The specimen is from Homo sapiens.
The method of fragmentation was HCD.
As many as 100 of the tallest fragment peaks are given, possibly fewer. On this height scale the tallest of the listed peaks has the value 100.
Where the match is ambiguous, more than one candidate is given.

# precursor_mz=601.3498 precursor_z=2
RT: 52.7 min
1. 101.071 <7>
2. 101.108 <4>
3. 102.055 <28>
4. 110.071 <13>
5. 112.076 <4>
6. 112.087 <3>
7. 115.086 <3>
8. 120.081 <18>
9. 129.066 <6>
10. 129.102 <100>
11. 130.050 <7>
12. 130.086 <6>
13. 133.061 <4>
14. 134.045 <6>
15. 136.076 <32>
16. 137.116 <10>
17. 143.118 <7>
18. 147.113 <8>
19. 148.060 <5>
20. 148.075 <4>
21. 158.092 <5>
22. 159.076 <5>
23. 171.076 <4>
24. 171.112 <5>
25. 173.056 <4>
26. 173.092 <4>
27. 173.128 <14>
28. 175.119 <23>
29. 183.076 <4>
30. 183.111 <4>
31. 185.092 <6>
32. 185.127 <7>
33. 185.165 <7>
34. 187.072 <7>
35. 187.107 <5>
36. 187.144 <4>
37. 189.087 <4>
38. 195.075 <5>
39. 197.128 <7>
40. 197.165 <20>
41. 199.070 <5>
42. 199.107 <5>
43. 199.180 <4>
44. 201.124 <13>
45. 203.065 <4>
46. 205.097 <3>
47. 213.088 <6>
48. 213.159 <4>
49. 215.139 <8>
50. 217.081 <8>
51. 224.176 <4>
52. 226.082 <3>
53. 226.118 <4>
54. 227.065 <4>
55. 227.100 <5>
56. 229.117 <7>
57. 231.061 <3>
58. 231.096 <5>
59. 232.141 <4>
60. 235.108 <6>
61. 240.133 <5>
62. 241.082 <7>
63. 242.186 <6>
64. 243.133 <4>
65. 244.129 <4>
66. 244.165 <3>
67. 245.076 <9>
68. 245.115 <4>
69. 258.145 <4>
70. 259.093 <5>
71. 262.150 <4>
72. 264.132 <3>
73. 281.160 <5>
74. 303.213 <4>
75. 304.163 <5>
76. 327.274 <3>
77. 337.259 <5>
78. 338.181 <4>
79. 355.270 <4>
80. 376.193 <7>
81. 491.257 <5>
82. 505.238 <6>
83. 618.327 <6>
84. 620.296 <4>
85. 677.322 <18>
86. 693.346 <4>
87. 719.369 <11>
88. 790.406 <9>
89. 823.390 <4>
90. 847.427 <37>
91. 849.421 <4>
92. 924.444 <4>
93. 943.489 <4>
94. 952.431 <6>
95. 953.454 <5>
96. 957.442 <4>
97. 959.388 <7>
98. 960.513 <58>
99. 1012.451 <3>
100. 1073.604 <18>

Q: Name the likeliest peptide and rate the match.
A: {"KILGATIENSR": "99%"}

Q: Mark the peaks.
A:
101.108 → a1
102.055 → E immonium
112.087 → R-NH3 immonium
158.092 → y1-NH3
175.119 → y1
224.176 → b2-H2O
242.186 → b2
262.150 → y2
327.274 → a3
337.259 → b3-H2O
355.270 → b3
376.193 → y3
505.238 → y4
618.327 → y5
719.369 → y6
790.406 → y7
847.427 → y8
943.489 → y9-NH3
960.513 → y9
1073.604 → y10

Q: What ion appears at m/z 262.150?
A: m/z 262.150: y2, the last 2 residues (SR), charge 1+.

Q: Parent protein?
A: Keratin, type I cytoskeletal 19 (KRT19, P08727), residues 140 to 150.

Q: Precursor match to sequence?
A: The m/z calculates to 601.3486, so the error is +2.0 ppm.

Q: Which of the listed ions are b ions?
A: b2 and b3.